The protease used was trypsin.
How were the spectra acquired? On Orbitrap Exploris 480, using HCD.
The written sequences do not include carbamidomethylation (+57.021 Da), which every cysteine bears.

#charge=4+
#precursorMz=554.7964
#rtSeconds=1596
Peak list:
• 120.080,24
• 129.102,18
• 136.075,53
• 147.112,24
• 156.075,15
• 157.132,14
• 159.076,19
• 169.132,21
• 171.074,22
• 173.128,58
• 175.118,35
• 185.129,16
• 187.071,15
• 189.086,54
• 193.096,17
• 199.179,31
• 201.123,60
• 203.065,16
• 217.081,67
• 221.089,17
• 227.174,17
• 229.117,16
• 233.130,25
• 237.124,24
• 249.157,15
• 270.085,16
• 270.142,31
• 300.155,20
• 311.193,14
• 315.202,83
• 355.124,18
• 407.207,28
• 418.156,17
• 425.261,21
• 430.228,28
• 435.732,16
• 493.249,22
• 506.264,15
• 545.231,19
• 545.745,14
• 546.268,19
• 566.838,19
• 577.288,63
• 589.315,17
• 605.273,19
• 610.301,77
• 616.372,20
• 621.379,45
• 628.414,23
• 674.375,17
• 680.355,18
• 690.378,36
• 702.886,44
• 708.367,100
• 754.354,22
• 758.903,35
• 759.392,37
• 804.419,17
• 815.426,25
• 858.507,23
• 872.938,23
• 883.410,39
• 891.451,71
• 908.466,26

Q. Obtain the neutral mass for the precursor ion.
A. 2215.156 Da, i.e. (m/z − 1.00728) × 4.

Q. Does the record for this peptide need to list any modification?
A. Yes, modified as follows: deamidation on N13.

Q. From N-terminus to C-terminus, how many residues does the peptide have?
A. Length: 20 residues.

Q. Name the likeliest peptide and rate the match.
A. ISSIADITPVPHN[+0.9840]GCRPPKR
How sure: strong
Other candidates: -

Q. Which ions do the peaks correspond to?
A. y12 2+ 708.367 | y10 2+ 610.301 | b2 201.123 | a2 173.128 | y1 175.118 | y13 2+ 758.903 | b3-H2O 270.142 | y10 3+ 407.207 | y16 2+ 908.466 | y14 2+ 815.426 | y15 2+ 872.938 | y8 2+ 493.249 | internal IAD 300.155 | internal PVPHN[+0.9840] 546.268 | y7 2+ 435.732 | y13 3+ 506.264

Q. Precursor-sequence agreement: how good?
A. Against the calculated m/z of 554.7956, the error is +1.5 ppm.

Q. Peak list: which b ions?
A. b2.

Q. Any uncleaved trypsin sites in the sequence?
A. 1, C-terminal to K19.